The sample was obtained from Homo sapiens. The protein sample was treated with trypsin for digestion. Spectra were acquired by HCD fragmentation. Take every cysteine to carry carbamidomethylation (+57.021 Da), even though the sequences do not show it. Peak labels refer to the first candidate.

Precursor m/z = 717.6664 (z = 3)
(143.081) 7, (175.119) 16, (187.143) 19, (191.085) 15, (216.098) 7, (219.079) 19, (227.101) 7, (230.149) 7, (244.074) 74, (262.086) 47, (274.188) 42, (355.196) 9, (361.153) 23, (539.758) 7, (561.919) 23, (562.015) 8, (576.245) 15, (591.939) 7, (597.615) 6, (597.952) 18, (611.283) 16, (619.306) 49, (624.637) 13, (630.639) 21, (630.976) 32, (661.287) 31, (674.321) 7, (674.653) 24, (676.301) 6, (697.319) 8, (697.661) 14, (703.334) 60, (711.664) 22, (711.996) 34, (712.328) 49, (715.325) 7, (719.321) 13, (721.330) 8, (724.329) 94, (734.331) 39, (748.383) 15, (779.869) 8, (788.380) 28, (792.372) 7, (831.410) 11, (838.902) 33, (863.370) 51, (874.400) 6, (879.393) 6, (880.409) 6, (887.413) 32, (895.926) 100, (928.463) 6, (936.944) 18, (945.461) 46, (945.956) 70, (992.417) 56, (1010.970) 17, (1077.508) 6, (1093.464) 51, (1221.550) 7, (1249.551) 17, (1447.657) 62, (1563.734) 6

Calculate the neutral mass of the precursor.
The calculation (m/z − 1.00728) × 3 returns 2149.977 Da.

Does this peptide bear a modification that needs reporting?
Yes, namely carbamylation on the N-terminus.

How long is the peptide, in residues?
Residue count: 18.

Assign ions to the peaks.
* 895.926 = y15^2+
* 724.329 = y12^2+
* 244.074 = b2-H2O
* 945.956 = y16^2+ iso1
* 1447.657 = y12
* 992.417 = y8
* 863.370 = y7
* 1093.464 = y9
* 712.328 = p-NH3^3+ iso1
* 619.306 = y5
* 262.086 = b2
* 945.461 = y16^2+
* 274.188 = y2
* 734.331 = y6
* 711.996 = p-NH3^3+
* 838.902 = y14^2+
* 630.976 = y16^3+ iso1
* 887.413 = y15-NH3^2+
* 788.380 = y13^2+
* 361.153 = b3
* 711.664 = p-H2O^3+
* 630.639 = y16^3+
* 936.944 = y16-NH3^2+
* 1010.970 = y17^2+
* 175.119 = y1
* 611.283 = y10^2+
* 576.245 = b5
* 355.196 = int. KPE
* 779.869 = y13-NH3^2+
* 1221.550 = y10
* 216.098 = int. NT
* 230.149 = int. TK
* 227.101 = int. PE
* 674.321 = y17^3+
* 715.325 = y12-H2O^2+
* 597.615 = y15^3+

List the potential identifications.
[Carbamyl]-SMVNTKPEKTEEDSEEVR (99%)